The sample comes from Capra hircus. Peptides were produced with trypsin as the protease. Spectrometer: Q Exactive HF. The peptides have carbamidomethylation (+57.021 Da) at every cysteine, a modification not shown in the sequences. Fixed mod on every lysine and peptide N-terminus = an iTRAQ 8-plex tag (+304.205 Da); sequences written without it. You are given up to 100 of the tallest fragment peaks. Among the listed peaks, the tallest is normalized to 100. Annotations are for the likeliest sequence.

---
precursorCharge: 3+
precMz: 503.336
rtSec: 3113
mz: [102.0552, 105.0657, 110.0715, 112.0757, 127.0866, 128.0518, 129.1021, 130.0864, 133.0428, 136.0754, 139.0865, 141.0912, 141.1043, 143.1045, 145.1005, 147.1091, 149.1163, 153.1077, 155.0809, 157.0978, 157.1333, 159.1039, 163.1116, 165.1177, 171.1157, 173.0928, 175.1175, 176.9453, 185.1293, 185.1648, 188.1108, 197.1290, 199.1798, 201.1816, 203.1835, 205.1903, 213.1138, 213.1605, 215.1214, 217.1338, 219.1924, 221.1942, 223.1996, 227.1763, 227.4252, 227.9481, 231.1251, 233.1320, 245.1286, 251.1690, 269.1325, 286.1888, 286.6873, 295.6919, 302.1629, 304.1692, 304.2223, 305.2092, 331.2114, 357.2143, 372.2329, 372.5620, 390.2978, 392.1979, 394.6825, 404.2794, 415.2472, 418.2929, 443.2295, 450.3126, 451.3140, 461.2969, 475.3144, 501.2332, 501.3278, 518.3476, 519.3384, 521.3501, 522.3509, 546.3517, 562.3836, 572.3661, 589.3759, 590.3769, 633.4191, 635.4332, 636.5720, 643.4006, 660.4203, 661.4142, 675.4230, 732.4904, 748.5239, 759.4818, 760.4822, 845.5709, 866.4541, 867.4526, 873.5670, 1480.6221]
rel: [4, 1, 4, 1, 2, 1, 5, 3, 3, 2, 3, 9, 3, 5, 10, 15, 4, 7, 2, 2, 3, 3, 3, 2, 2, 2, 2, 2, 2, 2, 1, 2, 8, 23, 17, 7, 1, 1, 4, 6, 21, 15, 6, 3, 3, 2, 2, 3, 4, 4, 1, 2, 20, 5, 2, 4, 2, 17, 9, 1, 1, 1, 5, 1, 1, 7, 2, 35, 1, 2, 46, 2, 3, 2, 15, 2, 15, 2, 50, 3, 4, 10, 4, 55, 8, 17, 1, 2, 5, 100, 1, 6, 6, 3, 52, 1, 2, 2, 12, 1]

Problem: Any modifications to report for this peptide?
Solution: No.

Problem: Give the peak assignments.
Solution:
305.2092  tag ion
390.2978  a1
418.2929  b1
451.3140  y1
501.3278  b2-H2O
519.3384  b2
522.3509  y2
562.3836  a3
572.3661  b3-H2O
590.3769  b3
633.4191  a4
635.4332  y3
643.4006  b4-H2O
661.4142  b4
732.4904  a5
748.5239  y4
760.4822  b5
845.5709  a6
873.5670  b6

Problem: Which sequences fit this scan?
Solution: LTAAVLLAK
Match probability: 0.99

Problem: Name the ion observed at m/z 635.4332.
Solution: The ion y3 gives the peak at m/z 635.4332; it corresponds to the last 3 residues (LAK), charge 1+.

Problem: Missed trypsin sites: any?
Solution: No, none.